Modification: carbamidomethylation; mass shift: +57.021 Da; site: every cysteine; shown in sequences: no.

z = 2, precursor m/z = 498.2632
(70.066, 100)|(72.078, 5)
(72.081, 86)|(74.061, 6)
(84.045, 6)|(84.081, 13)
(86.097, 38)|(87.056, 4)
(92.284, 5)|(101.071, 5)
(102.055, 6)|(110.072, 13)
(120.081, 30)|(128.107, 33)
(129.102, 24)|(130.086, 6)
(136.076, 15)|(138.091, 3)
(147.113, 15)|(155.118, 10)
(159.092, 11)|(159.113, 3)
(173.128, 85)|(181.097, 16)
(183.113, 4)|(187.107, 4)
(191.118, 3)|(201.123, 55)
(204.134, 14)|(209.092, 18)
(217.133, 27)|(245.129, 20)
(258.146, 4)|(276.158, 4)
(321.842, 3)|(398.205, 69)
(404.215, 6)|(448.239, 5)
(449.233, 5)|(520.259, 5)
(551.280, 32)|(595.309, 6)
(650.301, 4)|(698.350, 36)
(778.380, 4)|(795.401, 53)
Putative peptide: VTPFFQEK
Certainty: firm, 99%
Runners-up: none
Calculated mass: 994.5124 Da; Error: -0.5 ppm; Intensity explained: 76%; Bonds covered: 6 of 7; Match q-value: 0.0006; Protein: Phosphoglycerate mutase (PGAM2, B8BZ70); Measured neutral mass: 994.512 Da; Order not fixed by the main ion series: V1-T2
What each peak is:
immonium P 70.07
immonium V 72.08
a2 173.13
y6 2+ 398.21
b2 201.12
y6 795.40
y5 698.35
y4 551.28
immonium F 120.08
int(PF-CO) 217.13
y1-H2O 129.10
int(PF) 245.13
y1 147.11
immonium K-NH3 84.08
immonium E-H2O 84.05
y1-NH3 130.09
immonium T 74.06
y3 404.22
immonium E 102.06
immonium Q 101.07
b2-H2O 183.11
y6-NH3 778.38
y2 276.16
y2-H2O 258.15

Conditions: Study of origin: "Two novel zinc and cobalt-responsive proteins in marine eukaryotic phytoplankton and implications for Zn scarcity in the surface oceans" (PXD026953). Proteolytic enzyme: trypsin. The mass spectrometer was Q Exactive.